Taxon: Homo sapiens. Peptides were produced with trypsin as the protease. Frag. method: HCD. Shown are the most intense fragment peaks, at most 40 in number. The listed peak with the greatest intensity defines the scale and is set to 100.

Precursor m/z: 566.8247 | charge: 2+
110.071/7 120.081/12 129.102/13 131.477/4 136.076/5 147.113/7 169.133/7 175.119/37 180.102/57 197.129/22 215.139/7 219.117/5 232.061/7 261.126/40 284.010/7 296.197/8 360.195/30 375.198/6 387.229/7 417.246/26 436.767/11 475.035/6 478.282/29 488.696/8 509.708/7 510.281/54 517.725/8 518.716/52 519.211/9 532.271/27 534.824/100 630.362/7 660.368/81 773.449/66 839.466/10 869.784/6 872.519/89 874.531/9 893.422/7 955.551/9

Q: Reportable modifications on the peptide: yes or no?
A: Yes, oxidation on M2.

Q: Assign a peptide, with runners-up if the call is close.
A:
1. IM[+15.9949]VIKDIER (confidence 99%)

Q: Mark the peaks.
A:
175.119: y1
417.246: y3
532.271: y4
660.368: y5
773.449: y6
387.229: y6 2+
872.519: y7
436.767: y7 2+
510.281: y8 2+
261.126: b2
360.195: b3
955.551: y8-CH4SO
478.282: y8-CH4SO 2+
197.129: b2-CH4SO
296.197: b3-CH4SO
534.824: precursor-CH4SO 2+

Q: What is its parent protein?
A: T-complex protein 1 subunit delta (CCT4, P50991), residues 322 to 330.

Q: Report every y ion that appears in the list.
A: y1, y3, y4, y5, y6, y7 and y8.